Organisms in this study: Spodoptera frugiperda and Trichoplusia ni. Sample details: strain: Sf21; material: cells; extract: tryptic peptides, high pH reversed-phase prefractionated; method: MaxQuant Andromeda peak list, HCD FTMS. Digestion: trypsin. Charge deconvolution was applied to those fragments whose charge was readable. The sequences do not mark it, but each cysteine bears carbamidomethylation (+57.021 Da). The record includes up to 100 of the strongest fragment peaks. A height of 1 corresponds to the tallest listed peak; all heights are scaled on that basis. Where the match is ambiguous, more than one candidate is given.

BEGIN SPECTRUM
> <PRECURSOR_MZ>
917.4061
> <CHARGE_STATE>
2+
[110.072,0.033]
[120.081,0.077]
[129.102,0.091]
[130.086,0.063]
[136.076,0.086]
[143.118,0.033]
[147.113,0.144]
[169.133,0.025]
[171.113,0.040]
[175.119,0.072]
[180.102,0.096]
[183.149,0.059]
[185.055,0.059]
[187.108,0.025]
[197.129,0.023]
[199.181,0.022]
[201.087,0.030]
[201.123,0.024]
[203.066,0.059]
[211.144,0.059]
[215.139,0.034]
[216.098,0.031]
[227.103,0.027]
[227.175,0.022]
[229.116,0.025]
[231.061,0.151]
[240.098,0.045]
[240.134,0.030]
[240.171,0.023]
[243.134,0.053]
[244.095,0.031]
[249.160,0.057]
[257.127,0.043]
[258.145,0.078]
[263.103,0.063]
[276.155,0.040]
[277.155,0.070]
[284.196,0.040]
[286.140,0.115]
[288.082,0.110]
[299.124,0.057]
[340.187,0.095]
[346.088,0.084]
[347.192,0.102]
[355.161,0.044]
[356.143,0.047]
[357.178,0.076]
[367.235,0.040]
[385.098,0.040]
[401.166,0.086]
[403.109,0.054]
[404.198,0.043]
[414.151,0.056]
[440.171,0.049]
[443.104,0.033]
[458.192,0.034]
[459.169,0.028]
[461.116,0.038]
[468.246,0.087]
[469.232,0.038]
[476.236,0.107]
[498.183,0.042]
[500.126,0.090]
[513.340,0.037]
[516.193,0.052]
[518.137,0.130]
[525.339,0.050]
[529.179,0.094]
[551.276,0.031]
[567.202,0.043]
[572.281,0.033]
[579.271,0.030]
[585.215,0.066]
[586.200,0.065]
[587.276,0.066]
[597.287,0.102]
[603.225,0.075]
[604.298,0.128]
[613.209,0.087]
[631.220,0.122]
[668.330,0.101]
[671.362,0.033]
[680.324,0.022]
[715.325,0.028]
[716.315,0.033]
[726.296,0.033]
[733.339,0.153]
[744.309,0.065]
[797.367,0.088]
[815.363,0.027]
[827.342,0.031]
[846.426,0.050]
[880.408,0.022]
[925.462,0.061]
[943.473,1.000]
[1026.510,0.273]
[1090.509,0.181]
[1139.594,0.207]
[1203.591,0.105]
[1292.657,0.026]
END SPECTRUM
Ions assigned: y8 = 943.473 | y9-CH4SO = 1026.510 | y10-CH4SO = 1139.594 | y9 = 1090.509 | y6 = 733.339 | b2 = 231.061 | y1 = 147.113 | b5 = 518.137 | y5 = 604.298 | b6 = 631.220 | int. DGL = 286.140 | int. DDG = 288.082 | y4 = 476.236 | y10 = 1203.591 | int. PLEQE = 597.287 | y3 = 347.192 | int. PLEQEA = 668.330 | int. PLE = 340.187 | y1-H2O = 129.102 | b5-H2O = 500.126 | int. PLEQ = 468.246 | b6-H2O = 613.209 | int. DDGL = 401.166 | b3 = 346.088 | y2-H2O = 258.145 | a6 = 603.225 | b7 = 744.309 | y1-NH3 = 130.086 | y8-H2O = 925.462 | int. PL = 211.144 | a2 = 203.066 | int. PL-CO = 183.149 | int. DDDG = 403.109 | int. LE = 243.134 | y7 = 846.426 | y2 = 276.155 | int. GL = 171.113 | int. GLL = 284.196 | b4 = 461.116 | int. LE-CO = 215.139 | int. EQEA = 458.192 | b7-H2O = 726.296 | b4-H2O = 443.104 | int. GL-CO = 143.118 | y6-NH3 = 716.315 | b8-CH4SO = 827.342 | int. EA = 201.087 | y6-H2O = 715.325 | int. LL-CO = 199.181 | int. LL = 227.175
Ranking:
#1 DDDDGLLM[Oxidation]PLEQEAEK	99%
Mass error: -0.5 ppm; Cleavages seen: 14 of 15; Neutral mass: 1832.798 Da